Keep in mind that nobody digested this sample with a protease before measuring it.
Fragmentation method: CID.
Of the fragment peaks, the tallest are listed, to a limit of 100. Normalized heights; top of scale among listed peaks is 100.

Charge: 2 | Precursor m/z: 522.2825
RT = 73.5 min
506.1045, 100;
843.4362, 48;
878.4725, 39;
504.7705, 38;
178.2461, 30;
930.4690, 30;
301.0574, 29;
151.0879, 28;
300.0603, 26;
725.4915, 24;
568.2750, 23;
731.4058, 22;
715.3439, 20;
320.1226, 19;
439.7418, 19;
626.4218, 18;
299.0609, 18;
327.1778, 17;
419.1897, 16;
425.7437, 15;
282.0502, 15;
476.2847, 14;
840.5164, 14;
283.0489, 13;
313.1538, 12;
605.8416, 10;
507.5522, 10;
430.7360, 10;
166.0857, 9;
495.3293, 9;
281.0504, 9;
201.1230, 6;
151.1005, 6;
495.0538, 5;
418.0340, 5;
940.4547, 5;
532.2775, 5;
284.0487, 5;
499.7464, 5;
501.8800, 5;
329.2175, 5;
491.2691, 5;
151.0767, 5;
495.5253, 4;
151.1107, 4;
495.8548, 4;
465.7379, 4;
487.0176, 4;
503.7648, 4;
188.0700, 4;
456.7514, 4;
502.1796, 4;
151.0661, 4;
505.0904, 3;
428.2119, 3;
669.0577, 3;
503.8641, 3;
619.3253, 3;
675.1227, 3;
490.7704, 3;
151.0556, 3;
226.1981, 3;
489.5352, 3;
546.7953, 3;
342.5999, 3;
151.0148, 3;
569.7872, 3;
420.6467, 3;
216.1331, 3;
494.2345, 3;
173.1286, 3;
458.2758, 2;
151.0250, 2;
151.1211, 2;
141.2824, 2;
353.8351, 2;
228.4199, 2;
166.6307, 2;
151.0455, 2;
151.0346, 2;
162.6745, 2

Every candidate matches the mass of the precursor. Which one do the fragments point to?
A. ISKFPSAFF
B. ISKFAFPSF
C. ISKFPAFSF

A, that is, ISKFPSAFF.

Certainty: very strong, 99%
Explained peaks: {"y1": 166.0857, "a2": 173.1286, "b2": 201.1230, "y2": 313.1538, "b3": 329.2175, "b8-H2O++": 430.7360, "b8++": 439.7418, "b4-H2O": 458.2758, "y8++": 465.7379, "b4": 476.2847, "y5": 568.2750, "y6": 715.3439, "b7": 731.4058, "y7": 843.4362, "b8": 878.4725, "y8": 930.4690}